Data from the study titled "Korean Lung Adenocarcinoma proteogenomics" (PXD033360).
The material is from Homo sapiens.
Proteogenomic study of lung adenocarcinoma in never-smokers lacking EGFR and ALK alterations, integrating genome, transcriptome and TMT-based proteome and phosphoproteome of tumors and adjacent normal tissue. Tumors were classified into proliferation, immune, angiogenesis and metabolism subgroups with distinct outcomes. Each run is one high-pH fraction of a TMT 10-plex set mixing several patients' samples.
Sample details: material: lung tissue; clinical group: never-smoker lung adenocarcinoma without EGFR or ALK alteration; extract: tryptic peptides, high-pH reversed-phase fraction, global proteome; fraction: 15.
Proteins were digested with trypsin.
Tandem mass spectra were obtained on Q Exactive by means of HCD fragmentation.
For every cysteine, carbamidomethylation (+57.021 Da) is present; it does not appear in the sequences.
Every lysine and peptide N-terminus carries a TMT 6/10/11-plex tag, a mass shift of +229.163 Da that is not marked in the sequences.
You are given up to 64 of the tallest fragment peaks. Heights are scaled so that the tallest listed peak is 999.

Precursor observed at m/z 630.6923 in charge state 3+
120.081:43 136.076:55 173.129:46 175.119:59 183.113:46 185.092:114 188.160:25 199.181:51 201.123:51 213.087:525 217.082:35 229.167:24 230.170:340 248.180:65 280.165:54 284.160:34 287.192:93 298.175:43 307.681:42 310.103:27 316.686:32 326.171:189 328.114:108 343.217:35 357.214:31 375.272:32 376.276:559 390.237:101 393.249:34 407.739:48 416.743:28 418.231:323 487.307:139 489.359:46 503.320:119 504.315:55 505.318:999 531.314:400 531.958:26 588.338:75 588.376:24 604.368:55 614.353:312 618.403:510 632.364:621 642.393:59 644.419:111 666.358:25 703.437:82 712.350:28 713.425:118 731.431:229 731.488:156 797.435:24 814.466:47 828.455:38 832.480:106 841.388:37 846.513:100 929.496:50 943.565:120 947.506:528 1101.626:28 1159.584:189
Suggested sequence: GMITVTDPDLIEK
Assignment confidence: firm
Next best: none
Mods: only the fixed ones; Precursor error: -1.8 ppm; Explained intensity: 85%; Bond coverage: 12 of 12; From protein: Ubiquitin-like modifier-activating enzyme 6 (UBA6, A0AVT1); Location: 491-503; Organism: Homo sapiens; Observed mass: 1889.055 Da; Residues the ladder does not order: none
Peak annotations:
| m/z | ion |
|---|---|
| 376.276 | y1 +K |
| 505.318 | y2 +E |
| 618.403 | y3 +I |
| 731.488 | y4 +L |
| 846.513 | y5 +D |
| 943.565 | y6 +P |
| 287.192 | b1 +G |
| 418.231 | b2 +M |
| 531.314 | b3 +I |
| 632.364 | b4 +T |
| 731.431 | b5 +V |
| 832.480 | b6 +T |
| 947.506 | b7 +D |
| 1159.584 | b9 +PD |
| 487.307 | y2-18 |
| 614.353 | b4-18 |
| 713.425 | b5-18 |
| 814.466 | b6-18 |
| 929.496 | b7-18 |
| 390.237 | a2 |
| 503.320 | a3 |
| 604.368 | a4 |
| 703.437 | a5 |
| 173.129 | internal-TV-28 |
| 183.113 | internal-TV-18 |
| 185.092 | internal-DP-28 |
| 201.123 | internal-TV |
| 213.087 | internal-DP |
| 217.082 | internal-TD |
| 326.171 | internal-PDL |
| 328.114 | internal-DPD |
| 230.170 | cleaved tag |